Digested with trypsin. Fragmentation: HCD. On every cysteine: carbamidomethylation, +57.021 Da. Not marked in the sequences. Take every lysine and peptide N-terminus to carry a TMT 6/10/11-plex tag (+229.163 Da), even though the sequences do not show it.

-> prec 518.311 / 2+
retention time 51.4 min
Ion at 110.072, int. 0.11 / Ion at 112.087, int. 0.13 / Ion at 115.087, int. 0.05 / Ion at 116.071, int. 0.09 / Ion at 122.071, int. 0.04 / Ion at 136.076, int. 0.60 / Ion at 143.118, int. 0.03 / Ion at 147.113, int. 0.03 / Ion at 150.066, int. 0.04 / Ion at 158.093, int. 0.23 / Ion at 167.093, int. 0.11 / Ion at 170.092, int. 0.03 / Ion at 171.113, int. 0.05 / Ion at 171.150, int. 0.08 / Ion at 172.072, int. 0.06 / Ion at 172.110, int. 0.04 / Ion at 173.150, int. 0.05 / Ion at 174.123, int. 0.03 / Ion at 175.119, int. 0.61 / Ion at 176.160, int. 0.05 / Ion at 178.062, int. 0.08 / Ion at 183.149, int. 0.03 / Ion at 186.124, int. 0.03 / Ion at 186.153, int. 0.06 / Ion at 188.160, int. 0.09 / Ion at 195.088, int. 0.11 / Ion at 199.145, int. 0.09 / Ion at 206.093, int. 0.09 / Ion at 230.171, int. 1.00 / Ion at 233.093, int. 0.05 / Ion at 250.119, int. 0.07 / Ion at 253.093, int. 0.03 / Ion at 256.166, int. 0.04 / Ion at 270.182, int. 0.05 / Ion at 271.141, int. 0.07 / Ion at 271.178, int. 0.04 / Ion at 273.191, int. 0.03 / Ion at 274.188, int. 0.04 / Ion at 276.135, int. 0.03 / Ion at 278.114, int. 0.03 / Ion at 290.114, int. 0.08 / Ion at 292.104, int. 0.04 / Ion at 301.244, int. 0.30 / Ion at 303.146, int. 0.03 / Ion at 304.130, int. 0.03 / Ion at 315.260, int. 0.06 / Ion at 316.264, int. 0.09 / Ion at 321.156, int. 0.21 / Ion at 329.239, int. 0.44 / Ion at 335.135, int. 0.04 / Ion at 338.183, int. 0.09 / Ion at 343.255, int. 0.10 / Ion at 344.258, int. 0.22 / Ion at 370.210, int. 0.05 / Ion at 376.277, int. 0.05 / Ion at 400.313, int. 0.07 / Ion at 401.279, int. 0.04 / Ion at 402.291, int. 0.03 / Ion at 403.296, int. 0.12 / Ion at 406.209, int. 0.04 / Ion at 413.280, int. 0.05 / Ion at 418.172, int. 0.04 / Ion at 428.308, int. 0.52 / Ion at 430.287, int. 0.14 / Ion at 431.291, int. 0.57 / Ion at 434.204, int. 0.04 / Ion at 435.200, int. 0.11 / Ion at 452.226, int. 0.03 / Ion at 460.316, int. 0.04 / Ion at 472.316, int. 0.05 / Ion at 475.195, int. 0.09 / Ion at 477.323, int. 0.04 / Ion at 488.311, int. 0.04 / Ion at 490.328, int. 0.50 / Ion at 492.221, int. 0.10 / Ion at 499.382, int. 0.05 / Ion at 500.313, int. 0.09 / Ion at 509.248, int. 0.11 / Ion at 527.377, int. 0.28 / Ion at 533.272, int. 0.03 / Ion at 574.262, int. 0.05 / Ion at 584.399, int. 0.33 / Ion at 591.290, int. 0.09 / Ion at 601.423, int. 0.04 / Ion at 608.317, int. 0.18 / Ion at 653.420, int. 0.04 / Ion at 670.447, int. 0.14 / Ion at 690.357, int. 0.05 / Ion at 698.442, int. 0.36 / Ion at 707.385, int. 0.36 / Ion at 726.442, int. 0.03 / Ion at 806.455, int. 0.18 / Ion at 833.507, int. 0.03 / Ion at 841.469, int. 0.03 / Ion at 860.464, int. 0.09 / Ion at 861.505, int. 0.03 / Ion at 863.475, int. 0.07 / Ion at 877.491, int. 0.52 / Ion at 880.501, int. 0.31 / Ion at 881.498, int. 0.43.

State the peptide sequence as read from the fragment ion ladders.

Precursor m/z 518.311 at 2+ works out to 1034.607 Da neutral mass.

y-ion ladder, read starting at the C-terminus, from H2O plus a proton (19.018):
y1 175.119: +156.101 = R
y2 338.183: +163.064 = Y
y3 452.226: +114.043 = N
y4 509.248: +57.022 = G
y5 608.317: +99.069 = V
y6 707.385: +99.068 = V
From the last y ion to the intact peptide (MH+): 328.23 = V with the terminal +229.16

b series | from N-terminus | start H+ (1.007):
b1 329.239: +328.232 = V with the terminal +229.16
b2 428.308: +99.069 = V
b3 527.377: +99.069 = V
b4 584.399: +57.022 = G
b5 698.442: +114.043 = N
b6 861.505: +163.063 = Y
What is left from the last b ion to MH+ less water: 156.10 = R

Answer: the peptide is VVVGNYR, with calculated mass 1034.608 Da.

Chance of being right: 0.99
Identified fragments: R-NH3 immonium at 112.087; Y immonium at 136.076; y1-NH3 at 158.093; y1 at 175.119; tag ion at 230.171; int. VVG at 256.166; int. VGN at 271.141; a1 at 301.244; y2-NH3 at 321.156; b1 at 329.239; int. GNY at 335.135; y2 at 338.183; int. VVGN at 370.210; a2 at 400.313; b2 at 428.308; int. VGNY at 434.204; y3-NH3 at 435.200; y3 at 452.226; y4-NH3 at 492.221; a3 at 499.382; y4 at 509.248; b3 at 527.377; b4 at 584.399; y5-NH3 at 591.290; y5 at 608.317; a5 at 670.447; y6-NH3 at 690.357; b5 at 698.442; y6 at 707.385; a6 at 833.507; b6 at 861.505